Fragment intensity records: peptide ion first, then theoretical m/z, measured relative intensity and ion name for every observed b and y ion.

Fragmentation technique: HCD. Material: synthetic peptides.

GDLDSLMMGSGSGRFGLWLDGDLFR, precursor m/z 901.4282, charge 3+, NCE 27
175.119[12] [y1+] 286.140[10] [b3+] 401.167[7] [b4+] 435.271[13] [y3+]
488.199[6] [b5+] 601.283[13] [b6+] 607.320[18] [y5+] 722.347[8] [y6+]
732.323[14] [b7+] 776.407[8] [y13++] 819.923[7] [y14++] 835.431[10] [y7+]
848.434[9] [y15++] 891.950[14] [y16++] 920.460[100] [y17++] 985.981[89] [y18++]
1021.510[9] [y8+] 1051.501[79] [y19++] 1108.043[23] [y20++] 1151.559[28] [y21++]
1209.073[19] [y22++]

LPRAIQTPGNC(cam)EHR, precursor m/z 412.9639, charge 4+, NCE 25
156.593[1] [y2++] 175.119[6] [y1+] 211.144[1] [b2+] 219.645[1] [b4++]
276.187[1] [b5++] 290.461[13] [y7+++] 301.129[2] [y4++] 312.178[9] [y2+]
324.143[1] [y8+++] 340.216[7] [b6++] 358.151[3] [y5++] 367.245[1] [b3+]
386.661[8] [y6++] 390.740[2] [b7++] 435.188[100] [y7++] 438.282[7] [b4+]
441.220[4] [y3+] 467.777[1] [b9++] 480.237[1] [y12+++] 485.712[19] [y8++]
492.246[1] [b13+++] 512.588[25] [y13+++] 549.741[1] [y9++] 551.366[12] [b5+]
601.251[6] [y4+] 606.283[1] [y10++] 679.425[9] [b6+] 715.294[6] [y5+]
772.315[12] [y6+] 780.473[2] [b7+] 869.368[10] [y7+] 970.416[1] [y8+]

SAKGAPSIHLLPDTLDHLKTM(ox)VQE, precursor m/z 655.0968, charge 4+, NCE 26
148.060[38] [y1+] 159.076[10] [b2+] 276.119[30] [y2+] 287.171[6] [b3+]
344.193[4] [b4+] 375.187[7] [y3+] 415.230[13] [b5+] 425.233[100] [b9++]
481.775[84] [b10++] 501.258[28] [y8++] 538.317[68] [b11++] 558.771[5] [y9++]
585.313[36] [b17+++] 599.315[9] [b7+] 623.007[12] [b18+++] 635.996[32] [y16+++]
644.356[50] [b13++] 665.706[4] [b19+++] 665.837[34] [y11++] 694.880[14] [b14++]
702.701[5] [y18+++] 712.399[49] [b8+] 735.052[17] [y19+++] 748.400[14] [b21+++]
751.365[20] [y6+] 758.731[4] [y20+++] 771.877[60] [y13++] 777.739[58] [y21+++]
781.423[46] [b22+++] 808.936[24] [b16++] 820.437[22] [y22+++] 824.109[10] [b23+++]
828.419[37] [y14++] 849.458[3] [b9+] 864.450[16] [y7+] 877.465[6] [b17++]
884.961[29] [y15++] 953.491[11] [y16++] 1001.508[6] [y8+] 1075.626[8] [b11+]
1116.535[5] [y9+]

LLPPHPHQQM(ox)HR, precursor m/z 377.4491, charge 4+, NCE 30
175.119[17] [y1+] 227.175[19] [b2+] 312.178[6] [y2+] 317.152[7] [y7+++]
362.839[22] [y8+++] 395.189[27] [y9+++] 426.698[14] [y6++] 427.540[100] [y10+++]
475.225[62] [y7++] 543.754[14] [y8++] 587.272[7] [y4+] 592.281[56] [y9++]
715.330[9] [y5+] 949.442[21] [y7+]